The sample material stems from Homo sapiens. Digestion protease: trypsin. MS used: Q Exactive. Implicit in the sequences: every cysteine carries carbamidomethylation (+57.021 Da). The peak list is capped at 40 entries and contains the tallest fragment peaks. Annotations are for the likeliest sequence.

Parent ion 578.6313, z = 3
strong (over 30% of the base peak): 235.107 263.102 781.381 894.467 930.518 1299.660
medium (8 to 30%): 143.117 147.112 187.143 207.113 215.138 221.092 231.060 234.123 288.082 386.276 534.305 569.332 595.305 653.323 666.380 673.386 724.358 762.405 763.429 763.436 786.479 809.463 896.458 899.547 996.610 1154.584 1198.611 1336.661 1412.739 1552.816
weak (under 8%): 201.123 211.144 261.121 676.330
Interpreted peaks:
147.112,y1 +K
762.405,y6
1198.611,y10
1299.660,y11 +T
1412.739,y12 +L
221.092,b2 +YG
Possible identities:
- YGTLTGELHMIELEK, high, 90%
PTMs: none
Formula: C77H124N18O25S
Theoretical neutral mass: 1732.8706 Da
Precursor error: +0.9 ppm
Matched intensity: 14%
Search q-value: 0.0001
Precursor neutral mass: 1732.872 Da
Residues whose order the peaks leave open: Y1-G2, G6-H9, M10-E14